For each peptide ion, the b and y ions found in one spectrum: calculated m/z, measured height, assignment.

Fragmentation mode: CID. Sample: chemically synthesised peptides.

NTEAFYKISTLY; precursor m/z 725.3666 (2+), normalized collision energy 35
mz: 216.098 | relInt: 99 | id: b2
mz: 295.165 | relInt: 210 | id: y2
mz: 345.140 | relInt: 81 | id: b3
mz: 396.213 | relInt: 140 | id: y3
mz: 416.178 | relInt: 215 | id: b4
mz: 444.247 | relInt: 41 | id: y7++
mz: 483.245 | relInt: 141 | id: y4
mz: 484.248 | relInt: 104 | id: b8++
mz: 553.300 | relInt: 65 | id: y9++
mz: 563.246 | relInt: 243 | id: b5
mz: 596.329 | relInt: 208 | id: y5
mz: 617.821 | relInt: 999 | id: y10++
mz: 668.345 | relInt: 109 | id: y11++
mz: 726.309 | relInt: 13 | id: b6
mz: 854.404 | relInt: 146 | id: b7
mz: 887.487 | relInt: 240 | id: y7
mz: 967.488 | relInt: 211 | id: b8
mz: 1034.556 | relInt: 95 | id: y8
mz: 1054.520 | relInt: 127 | id: b9
mz: 1105.593 | relInt: 99 | id: y9
mz: 1155.568 | relInt: 145 | id: b10
mz: 1234.635 | relInt: 17 | id: y10
mz: 1268.652 | relInt: 11 | id: b11

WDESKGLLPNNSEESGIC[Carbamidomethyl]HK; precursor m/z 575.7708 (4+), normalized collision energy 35
mz: 186.434 | relInt: 1 | id: y4+++
mz: 205.441 | relInt: 3 | id: y5+++
mz: 222.605 | relInt: 2 | id: y3++
mz: 234.451 | relInt: 1 | id: y6+++
mz: 277.466 | relInt: 4 | id: y7+++
mz: 279.147 | relInt: 3 | id: y4++
mz: 284.172 | relInt: 13 | id: y2
mz: 302.114 | relInt: 36 | id: b2
mz: 307.658 | relInt: 9 | id: y5++
mz: 320.480 | relInt: 2 | id: y8+++
mz: 349.491 | relInt: 2 | id: y9+++
mz: 351.174 | relInt: 77 | id: y6++
mz: 352.156 | relInt: 8 | id: b6++
mz: 387.505 | relInt: 9 | id: y10+++
mz: 408.698 | relInt: 23 | id: b7++
mz: 415.695 | relInt: 28 | id: y7++
mz: 425.519 | relInt: 5 | id: y11+++
mz: 431.156 | relInt: 19 | id: b3
mz: 444.202 | relInt: 51 | id: y3
mz: 457.870 | relInt: 999 | id: y12+++
mz: 465.240 | relInt: 121 | id: b8++
mz: 480.216 | relInt: 29 | id: y8++
mz: 495.565 | relInt: 66 | id: y13+++
mz: 518.188 | relInt: 30 | id: b4
mz: 523.732 | relInt: 59 | id: y9++
mz: 533.259 | relInt: 10 | id: y14+++
mz: 552.267 | relInt: 18 | id: y15+++
mz: 557.286 | relInt: 98 | id: y4
mz: 570.788 | relInt: 1 | id: b10++
mz: 580.754 | relInt: 8 | id: y10++
mz: 594.965 | relInt: 16 | id: y16+++
mz: 614.308 | relInt: 57 | id: y5
mz: 623.976 | relInt: 151 | id: y17+++
mz: 627.809 | relInt: 9 | id: b11++
mz: 637.775 | relInt: 65 | id: y11++
mz: 646.283 | relInt: 21 | id: b5
mz: 671.325 | relInt: 33 | id: b12++
mz: 686.302 | relInt: 940 | id: y12++
mz: 701.340 | relInt: 72 | id: y6
mz: 703.305 | relInt: 20 | id: b6
mz: 718.657 | relInt: 45 | id: b19+++
mz: 735.847 | relInt: 17 | id: b13++
mz: 742.844 | relInt: 80 | id: y13++
mz: 799.386 | relInt: 240 | id: y14++
mz: 800.368 | relInt: 122 | id: b14++
mz: 816.389 | relInt: 53 | id: b7
mz: 827.896 | relInt: 67 | id: y15++
mz: 830.383 | relInt: 39 | id: y7
mz: 872.395 | relInt: 5 | id: b16++
mz: 928.937 | relInt: 8 | id: b17++
mz: 929.473 | relInt: 84 | id: b8
mz: 935.460 | relInt: 5 | id: y17++
mz: 959.425 | relInt: 9 | id: y8
mz: 1026.526 | relInt: 1 | id: b9
mz: 1046.457 | relInt: 4 | id: y9
mz: 1057.495 | relInt: 1 | id: y19++
mz: 1140.568 | relInt: 1 | id: b10
mz: 1160.500 | relInt: 3 | id: y10
mz: 1254.611 | relInt: 1 | id: b11
mz: 1274.543 | relInt: 1 | id: y11
mz: 1371.596 | relInt: 1 | id: y12

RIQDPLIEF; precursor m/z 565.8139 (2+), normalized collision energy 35
mz: 166.086 | relInt: 64 | id: y1
mz: 257.143 | relInt: 2 | id: b4++
mz: 270.192 | relInt: 4 | id: b2
mz: 295.129 | relInt: 276 | id: y2
mz: 362.211 | relInt: 11 | id: b6++
mz: 398.251 | relInt: 51 | id: b3
mz: 408.213 | relInt: 66 | id: y3
mz: 418.753 | relInt: 184 | id: b7++
mz: 483.274 | relInt: 974 | id: b8++
mz: 513.278 | relInt: 68 | id: b4
mz: 521.297 | relInt: 12 | id: y4
mz: 610.331 | relInt: 7 | id: b5
mz: 618.350 | relInt: 54 | id: y5
mz: 723.415 | relInt: 178 | id: b6
mz: 733.377 | relInt: 41 | id: y6
mz: 836.499 | relInt: 999 | id: b7
mz: 861.435 | relInt: 6 | id: y7
mz: 965.541 | relInt: 288 | id: b8

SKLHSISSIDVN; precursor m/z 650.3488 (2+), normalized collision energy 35
mz: 216.134 | relInt: 11 | id: b2
mz: 232.129 | relInt: 15 | id: y2
mz: 329.218 | relInt: 9 | id: b3
mz: 347.156 | relInt: 17 | id: y3
mz: 377.216 | relInt: 3 | id: b7++
mz: 420.732 | relInt: 4 | id: b8++
mz: 460.240 | relInt: 13 | id: y4
mz: 466.277 | relInt: 106 | id: b4
mz: 477.274 | relInt: 51 | id: b9++
mz: 486.243 | relInt: 4 | id: y9++
mz: 534.788 | relInt: 268 | id: b10++
mz: 547.272 | relInt: 9 | id: y5
mz: 553.309 | relInt: 30 | id: b5
mz: 584.322 | relInt: 999 | id: b11++
mz: 606.833 | relInt: 12 | id: y11++
mz: 634.304 | relInt: 52 | id: y6
mz: 666.393 | relInt: 107 | id: b6
mz: 747.388 | relInt: 12 | id: y7
mz: 753.425 | relInt: 36 | id: b7
mz: 834.420 | relInt: 23 | id: y8
mz: 840.457 | relInt: 19 | id: b8
mz: 953.541 | relInt: 111 | id: b9
mz: 971.479 | relInt: 19 | id: y9
mz: 1068.568 | relInt: 79 | id: b10
mz: 1084.563 | relInt: 12 | id: y10
mz: 1167.637 | relInt: 19 | id: b11

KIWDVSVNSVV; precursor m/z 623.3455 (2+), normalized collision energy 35
mz: 217.155 | relInt: 26 | id: y2
mz: 242.186 | relInt: 11 | id: b2
mz: 304.187 | relInt: 24 | id: y3
mz: 321.684 | relInt: 1 | id: b5++
mz: 365.200 | relInt: 2 | id: b6++
mz: 418.230 | relInt: 52 | id: y4
mz: 428.266 | relInt: 61 | id: b3
mz: 471.756 | relInt: 13 | id: b8++
mz: 515.272 | relInt: 281 | id: b9++
mz: 517.298 | relInt: 35 | id: y5
mz: 543.293 | relInt: 58 | id: b4
mz: 564.806 | relInt: 999 | id: b10++
mz: 604.330 | relInt: 363 | id: y6
mz: 642.361 | relInt: 659 | id: b5
mz: 703.398 | relInt: 35 | id: y7
mz: 729.393 | relInt: 56 | id: b6
mz: 818.425 | relInt: 40 | id: y8
mz: 828.461 | relInt: 147 | id: b7
mz: 942.504 | relInt: 78 | id: b8
mz: 1004.505 | relInt: 33 | id: y9
mz: 1029.536 | relInt: 176 | id: b9
mz: 1117.589 | relInt: 2 | id: y10
mz: 1128.605 | relInt: 76 | id: b10

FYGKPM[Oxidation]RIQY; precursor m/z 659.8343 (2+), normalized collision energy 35
mz: 297.158 | relInt: 3 | id: b5++
mz: 310.140 | relInt: 23 | id: y2
mz: 311.139 | relInt: 93 | id: b2
mz: 368.160 | relInt: 77 | id: b3
mz: 412.210 | relInt: 55 | id: y6++
mz: 423.224 | relInt: 14 | id: y3
mz: 448.726 | relInt: 11 | id: b7++
mz: 476.258 | relInt: 45 | id: y7++
mz: 496.255 | relInt: 119 | id: b4
mz: 504.768 | relInt: 202 | id: y8++
mz: 505.268 | relInt: 38 | id: b8++
mz: 569.297 | relInt: 206 | id: b9++
mz: 579.325 | relInt: 66 | id: y4
mz: 586.300 | relInt: 76 | id: y9++
mz: 593.308 | relInt: 18 | id: b5
mz: 726.360 | relInt: 18 | id: y5
mz: 740.344 | relInt: 13 | id: b6
mz: 823.413 | relInt: 999 | id: y6
mz: 896.445 | relInt: 23 | id: b7
mz: 951.508 | relInt: 9 | id: y7
mz: 1008.530 | relInt: 115 | id: y8
mz: 1009.529 | relInt: 91 | id: b8
mz: 1137.587 | relInt: 3 | id: b9

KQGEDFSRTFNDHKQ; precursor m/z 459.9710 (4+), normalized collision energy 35
mz: 129.084 | relInt: 16 | id: b2++
mz: 138.082 | relInt: 3 | id: y3+++
mz: 138.089 | relInt: 3 | id: y2++
mz: 147.076 | relInt: 55 | id: y1
mz: 206.619 | relInt: 336 | id: y3++
mz: 222.116 | relInt: 39 | id: b4++
mz: 257.161 | relInt: 51 | id: b2
mz: 263.461 | relInt: 12 | id: y6+++
mz: 264.132 | relInt: 70 | id: y4++
mz: 275.171 | relInt: 129 | id: y2
mz: 279.630 | relInt: 16 | id: b5++
mz: 297.144 | relInt: 40 | id: y7+++
mz: 314.182 | relInt: 18 | id: b3
mz: 321.154 | relInt: 49 | id: y5++
mz: 349.177 | relInt: 27 | id: y8+++
mz: 350.505 | relInt: 9 | id: b9+++
mz: 353.164 | relInt: 18 | id: b6++
mz: 378.188 | relInt: 79 | id: y9+++
mz: 394.688 | relInt: 47 | id: y6++
mz: 399.528 | relInt: 51 | id: b10+++
mz: 412.230 | relInt: 362 | id: y3
mz: 443.225 | relInt: 177 | id: b4
mz: 465.553 | relInt: 158 | id: y11+++
mz: 523.262 | relInt: 148 | id: y8++
mz: 525.254 | relInt: 87 | id: b9++
mz: 527.574 | relInt: 658 | id: y13+++
mz: 558.252 | relInt: 999 | id: b5
mz: 566.778 | relInt: 654 | id: y9++
mz: 570.261 | relInt: 781 | id: y14+++
mz: 598.788 | relInt: 135 | id: b10++
mz: 640.313 | relInt: 475 | id: y10++
mz: 641.300 | relInt: 214 | id: y5
mz: 655.810 | relInt: 139 | id: b11++
mz: 697.826 | relInt: 400 | id: y11++
mz: 705.320 | relInt: 205 | id: b6
mz: 713.323 | relInt: 342 | id: b12++
mz: 762.347 | relInt: 56 | id: y12++
mz: 781.853 | relInt: 65 | id: b13++
mz: 788.369 | relInt: 20 | id: y6
mz: 790.858 | relInt: 49 | id: y13++
mz: 792.352 | relInt: 17 | id: b7
mz: 889.416 | relInt: 12 | id: y7
mz: 948.453 | relInt: 2 | id: b8
mz: 1045.517 | relInt: 1 | id: y8
mz: 1049.501 | relInt: 1 | id: b9
mz: 1132.549 | relInt: 1 | id: y9
mz: 1279.618 | relInt: 3 | id: y10

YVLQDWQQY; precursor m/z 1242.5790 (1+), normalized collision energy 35
mz: 376.223 | relInt: 20 | id: b3
mz: 438.198 | relInt: 37 | id: y3
mz: 504.282 | relInt: 55 | id: b4
mz: 619.309 | relInt: 144 | id: b5
mz: 624.278 | relInt: 107 | id: y4
mz: 739.305 | relInt: 74 | id: y5
mz: 805.388 | relInt: 459 | id: b6
mz: 867.363 | relInt: 156 | id: y6
mz: 933.446 | relInt: 732 | id: b7
mz: 980.447 | relInt: 402 | id: y7
mz: 1061.505 | relInt: 999 | id: b8
mz: 1079.516 | relInt: 25 | id: y8

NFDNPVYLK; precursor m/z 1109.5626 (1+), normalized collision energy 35
mz: 377.146 | relInt: 39 | id: b3
mz: 423.260 | relInt: 206 | id: y3
mz: 491.188 | relInt: 102 | id: b4
mz: 522.329 | relInt: 32 | id: y4
mz: 588.241 | relInt: 70 | id: b5
mz: 619.381 | relInt: 791 | id: y5
mz: 687.310 | relInt: 172 | id: b6
mz: 733.424 | relInt: 999 | id: y6
mz: 848.451 | relInt: 235 | id: y7
mz: 850.373 | relInt: 397 | id: b7
mz: 963.457 | relInt: 567 | id: b8
mz: 995.520 | relInt: 101 | id: y8

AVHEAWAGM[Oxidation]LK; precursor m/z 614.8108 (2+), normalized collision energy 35
mz: 260.197 | relInt: 12 | id: y2
mz: 268.149 | relInt: 5 | id: y5++
mz: 308.172 | relInt: 106 | id: b3
mz: 361.189 | relInt: 2 | id: y6++
mz: 383.188 | relInt: 1 | id: b7++
mz: 407.232 | relInt: 16 | id: y3
mz: 411.698 | relInt: 2 | id: b8++
mz: 437.214 | relInt: 117 | id: b4
mz: 461.229 | relInt: 1 | id: y8++
mz: 464.254 | relInt: 87 | id: y4
mz: 485.216 | relInt: 17 | id: b9++
mz: 508.251 | relInt: 132 | id: b5
mz: 529.758 | relInt: 999 | id: y9++
mz: 535.291 | relInt: 107 | id: y5
mz: 541.758 | relInt: 6 | id: b10++
mz: 579.292 | relInt: 30 | id: y10++
mz: 694.331 | relInt: 62 | id: b6
mz: 721.370 | relInt: 185 | id: y6
mz: 765.368 | relInt: 68 | id: b7
mz: 792.407 | relInt: 234 | id: y7
mz: 822.389 | relInt: 16 | id: b8
mz: 921.450 | relInt: 207 | id: y8
mz: 969.425 | relInt: 25 | id: b9
mz: 1058.509 | relInt: 31 | id: y9
mz: 1082.509 | relInt: 24 | id: b10
mz: 1157.577 | relInt: 1 | id: y10

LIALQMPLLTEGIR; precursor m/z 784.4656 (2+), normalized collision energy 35
mz: 227.175 | relInt: 18 | id: b2
mz: 288.203 | relInt: 3 | id: y2
mz: 298.213 | relInt: 91 | id: b3
mz: 345.224 | relInt: 30 | id: y3
mz: 401.245 | relInt: 4 | id: y7++
mz: 411.297 | relInt: 61 | id: b4
mz: 449.771 | relInt: 15 | id: y8++
mz: 474.267 | relInt: 43 | id: y4
mz: 515.292 | relInt: 7 | id: y9++
mz: 539.355 | relInt: 116 | id: b5
mz: 575.315 | relInt: 140 | id: y5
mz: 579.321 | relInt: 31 | id: y10++
mz: 635.863 | relInt: 69 | id: y11++
mz: 670.396 | relInt: 372 | id: b6
mz: 671.382 | relInt: 237 | id: y12++
mz: 688.399 | relInt: 44 | id: y6
mz: 727.924 | relInt: 10 | id: y13++
mz: 767.448 | relInt: 22 | id: b7
mz: 801.483 | relInt: 19 | id: y7
mz: 880.532 | relInt: 49 | id: b8
mz: 898.536 | relInt: 999 | id: y8
mz: 993.617 | relInt: 91 | id: b9
mz: 1029.576 | relInt: 538 | id: y9
mz: 1094.664 | relInt: 22 | id: b10
mz: 1157.635 | relInt: 315 | id: y10
mz: 1223.707 | relInt: 20 | id: b11
mz: 1270.719 | relInt: 51 | id: y11
mz: 1280.728 | relInt: 6 | id: b12
mz: 1341.756 | relInt: 68 | id: y12
mz: 1393.812 | relInt: 24 | id: b13

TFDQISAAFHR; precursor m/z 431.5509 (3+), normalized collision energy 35
mz: 156.593 | relInt: 1 | id: y2++
mz: 175.119 | relInt: 4 | id: y1
mz: 230.127 | relInt: 5 | id: y3++
mz: 249.123 | relInt: 76 | id: b2
mz: 265.645 | relInt: 9 | id: y4++
mz: 301.164 | relInt: 10 | id: y5++
mz: 312.178 | relInt: 13 | id: y2
mz: 344.680 | relInt: 28 | id: y6++
mz: 364.150 | relInt: 11 | id: b3
mz: 401.222 | relInt: 23 | id: y7++
mz: 459.246 | relInt: 27 | id: y3
mz: 465.251 | relInt: 45 | id: y8++
mz: 492.209 | relInt: 8 | id: b4
mz: 522.765 | relInt: 999 | id: y9++
mz: 530.283 | relInt: 22 | id: y4
mz: 559.767 | relInt: 2 | id: b10++
mz: 596.299 | relInt: 108 | id: y10++
mz: 601.320 | relInt: 24 | id: y5
mz: 605.293 | relInt: 7 | id: b5
mz: 688.353 | relInt: 30 | id: y6
mz: 692.325 | relInt: 2 | id: b6
mz: 763.362 | relInt: 4 | id: b7
mz: 801.437 | relInt: 11 | id: y7
mz: 834.399 | relInt: 2 | id: b8
mz: 981.468 | relInt: 1 | id: b9